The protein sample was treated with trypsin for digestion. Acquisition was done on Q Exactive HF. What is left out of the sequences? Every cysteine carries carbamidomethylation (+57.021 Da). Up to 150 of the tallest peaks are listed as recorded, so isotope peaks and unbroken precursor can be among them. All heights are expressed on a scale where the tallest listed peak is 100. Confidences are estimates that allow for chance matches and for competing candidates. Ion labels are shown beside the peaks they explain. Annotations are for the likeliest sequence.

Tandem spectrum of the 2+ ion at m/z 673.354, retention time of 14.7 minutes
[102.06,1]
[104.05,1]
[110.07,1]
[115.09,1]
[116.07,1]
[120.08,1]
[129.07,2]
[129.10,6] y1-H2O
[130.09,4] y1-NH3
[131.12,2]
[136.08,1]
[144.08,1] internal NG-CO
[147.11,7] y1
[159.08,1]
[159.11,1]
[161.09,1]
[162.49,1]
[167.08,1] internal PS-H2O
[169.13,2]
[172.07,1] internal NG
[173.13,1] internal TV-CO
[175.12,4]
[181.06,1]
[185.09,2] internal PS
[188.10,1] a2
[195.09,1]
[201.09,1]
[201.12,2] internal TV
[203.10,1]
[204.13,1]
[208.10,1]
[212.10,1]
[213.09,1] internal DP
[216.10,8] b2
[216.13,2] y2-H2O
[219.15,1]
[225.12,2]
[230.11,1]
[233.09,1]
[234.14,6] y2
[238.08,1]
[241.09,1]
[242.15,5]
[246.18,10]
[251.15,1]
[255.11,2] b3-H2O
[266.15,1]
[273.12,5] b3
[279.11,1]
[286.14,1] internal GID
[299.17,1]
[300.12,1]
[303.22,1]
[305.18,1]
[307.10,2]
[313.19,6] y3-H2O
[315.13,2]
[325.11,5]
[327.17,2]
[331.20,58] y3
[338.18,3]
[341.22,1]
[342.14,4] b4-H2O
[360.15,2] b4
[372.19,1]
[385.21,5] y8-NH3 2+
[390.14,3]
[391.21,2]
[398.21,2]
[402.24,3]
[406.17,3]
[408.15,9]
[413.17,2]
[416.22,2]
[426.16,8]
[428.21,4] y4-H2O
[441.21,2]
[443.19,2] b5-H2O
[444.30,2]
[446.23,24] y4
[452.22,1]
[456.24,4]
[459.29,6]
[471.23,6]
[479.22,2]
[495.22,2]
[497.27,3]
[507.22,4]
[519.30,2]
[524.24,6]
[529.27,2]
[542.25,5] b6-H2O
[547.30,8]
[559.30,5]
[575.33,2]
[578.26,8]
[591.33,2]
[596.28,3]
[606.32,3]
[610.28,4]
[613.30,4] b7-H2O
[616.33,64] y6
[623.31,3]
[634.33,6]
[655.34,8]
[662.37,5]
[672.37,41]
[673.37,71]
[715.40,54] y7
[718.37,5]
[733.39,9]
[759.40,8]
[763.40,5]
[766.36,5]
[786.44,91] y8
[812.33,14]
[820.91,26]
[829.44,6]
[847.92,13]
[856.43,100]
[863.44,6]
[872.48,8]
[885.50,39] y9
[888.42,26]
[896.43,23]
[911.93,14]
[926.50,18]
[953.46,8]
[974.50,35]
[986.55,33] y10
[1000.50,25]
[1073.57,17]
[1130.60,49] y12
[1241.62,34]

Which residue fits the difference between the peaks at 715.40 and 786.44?
Between the peaks lies a gap of 71.04, matching alanine (A), for which the residue mass is 71.04.

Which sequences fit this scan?
1. TNGSTVAVGIDPSK, near certain